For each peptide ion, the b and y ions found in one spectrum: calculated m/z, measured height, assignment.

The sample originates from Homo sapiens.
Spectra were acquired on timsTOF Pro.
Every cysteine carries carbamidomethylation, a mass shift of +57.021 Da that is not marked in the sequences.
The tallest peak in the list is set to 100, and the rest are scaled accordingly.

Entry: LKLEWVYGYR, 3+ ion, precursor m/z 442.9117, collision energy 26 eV
355.2704	48	b(3)
395.2037	100	y(3)
558.2671	48	y(4)
657.3355	88	y(5)
670.3923	71	b(5)
769.4607	54	b(6)
843.4148	20	y(6)

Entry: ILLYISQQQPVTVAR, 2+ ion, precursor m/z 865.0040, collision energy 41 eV
246.1561	75	y(2)
340.2595	52	b(3)
345.2245	42	y(3)
446.2722	100	y(4)
503.3228	27	b(4)
616.4069	43	b(5)
642.3933	72	y(6)
703.4389	40	b(6)
770.4519	61	y(7)
831.4975	72	b(7)
898.5105	55	y(8)
959.5560	31	b(8)
1026.5691	54	y(9)
1113.6011	53	y(10)
1226.6852	90	y(11)
1389.7485	38	y(12)
1483.8519	26	b(13)
1502.8325	46	y(13)

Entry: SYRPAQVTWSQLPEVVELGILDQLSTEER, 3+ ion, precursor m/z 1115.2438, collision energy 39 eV
534.2518	52	y(4)
621.2839	99	y(5)
652.8228	100	b(11)^2
709.3647	80	b(12)^2
802.4206	68	b(7)
862.4265	48	y(7)
903.4683	64	b(8)
964.0046	75	y(17)^2
977.4534	19	y(8)
1042.5442	58	b(18)^2
1090.5375	47	y(9)
1127.5969	58	b(20)^2
1128.0919	56	y(20)^2
1176.5796	38	b(10)
1362.2238	100	b(24)^2
1373.7271	54	y(12)
1502.7697	23	y(13)